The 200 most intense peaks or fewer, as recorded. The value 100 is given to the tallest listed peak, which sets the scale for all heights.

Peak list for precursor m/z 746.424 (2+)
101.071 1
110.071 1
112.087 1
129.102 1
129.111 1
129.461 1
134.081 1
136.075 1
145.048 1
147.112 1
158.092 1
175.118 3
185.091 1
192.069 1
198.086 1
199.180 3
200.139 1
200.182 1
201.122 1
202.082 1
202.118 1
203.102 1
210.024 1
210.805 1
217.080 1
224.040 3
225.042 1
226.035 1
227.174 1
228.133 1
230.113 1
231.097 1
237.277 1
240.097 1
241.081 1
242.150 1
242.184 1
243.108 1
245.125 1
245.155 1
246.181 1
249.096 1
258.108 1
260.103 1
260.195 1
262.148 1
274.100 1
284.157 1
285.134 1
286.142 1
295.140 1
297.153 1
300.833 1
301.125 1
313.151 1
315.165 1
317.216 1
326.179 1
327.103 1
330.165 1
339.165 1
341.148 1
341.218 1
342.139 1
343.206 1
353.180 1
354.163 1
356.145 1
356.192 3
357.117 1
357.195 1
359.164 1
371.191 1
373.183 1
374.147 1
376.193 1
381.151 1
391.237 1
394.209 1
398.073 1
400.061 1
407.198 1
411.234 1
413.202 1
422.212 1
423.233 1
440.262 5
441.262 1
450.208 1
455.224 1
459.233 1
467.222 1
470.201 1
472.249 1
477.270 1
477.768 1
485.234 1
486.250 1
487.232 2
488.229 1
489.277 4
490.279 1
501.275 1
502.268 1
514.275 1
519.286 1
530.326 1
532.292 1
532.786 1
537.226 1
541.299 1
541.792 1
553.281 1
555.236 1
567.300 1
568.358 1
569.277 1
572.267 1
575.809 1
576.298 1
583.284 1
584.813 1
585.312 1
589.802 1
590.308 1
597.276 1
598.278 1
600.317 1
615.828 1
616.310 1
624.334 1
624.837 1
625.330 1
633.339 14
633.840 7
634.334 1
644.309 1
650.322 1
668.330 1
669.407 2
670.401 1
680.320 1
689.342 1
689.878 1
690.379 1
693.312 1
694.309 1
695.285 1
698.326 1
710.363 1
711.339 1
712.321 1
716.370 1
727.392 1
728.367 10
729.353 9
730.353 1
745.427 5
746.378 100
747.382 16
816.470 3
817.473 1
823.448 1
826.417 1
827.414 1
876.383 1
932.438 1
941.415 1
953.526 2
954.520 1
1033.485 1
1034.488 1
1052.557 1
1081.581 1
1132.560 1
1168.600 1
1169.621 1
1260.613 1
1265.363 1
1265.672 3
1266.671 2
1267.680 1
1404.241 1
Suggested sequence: LIPSQHFTKPPAR
Match probability: 0.99
Modified residues: none
Chemical formula: C69H110N20O17
Calculated mass: 1490.8358 Da
Matched intensity: 24%
Bond coverage: 11 of 12
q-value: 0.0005
Stretches of unproven order: P11-A12
Explained peaks: 101.071 [Imm-Q], 110.071 [Imm-H], 112.087 [Imm-R-17], 129.111 [Imm-R], 158.092 [y1-17], 175.118 [y1], 199.180 [a2], 200.182 [a2 13C], 227.174 [b2], 295.140 [int PSQ-18], 313.151 [int PSQ], 326.179 [y3-17], 343.206 [y3], 423.233 [y4-17], 440.262 [y4], 441.262 [y4 13C], 450.208 [int PSQH], 477.270 [y8(2+)], 477.768 [y8(2+) 13C], 514.275 [int HFTK], 532.292 [y9-18(2+)], 532.786 [y9-17(2+)], 541.299 [y9(2+)], 568.358 [y5], 575.809 [y10-18(2+)], 576.298 [y10-17(2+)], 584.813 [y10(2+)], 585.312 [y10(2+) 13C], 597.276 [int PSQHF], 598.278 [int PSQHF 13C], 624.334 [y11-18(2+)], 624.837 [y11-18(2+) 13C], 633.339 [y11(2+)], 633.840 [y11(2+) 13C], 669.407 [y6], 689.878 [y12(2+)], 690.379 [y12(2+) 13C], 698.326 [int PSQHFT], 816.470 [y7], 817.473 [y7 13C], 823.448 [b7], 953.526 [y8], 1081.581 [y9], 1168.600 [y10], 1265.672 [y11], 1266.671 [y11 13C], 1267.680 [y11 13C2]

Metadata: Enzymatic digestion was performed using trypsin. The instrument was Q Exactive HF.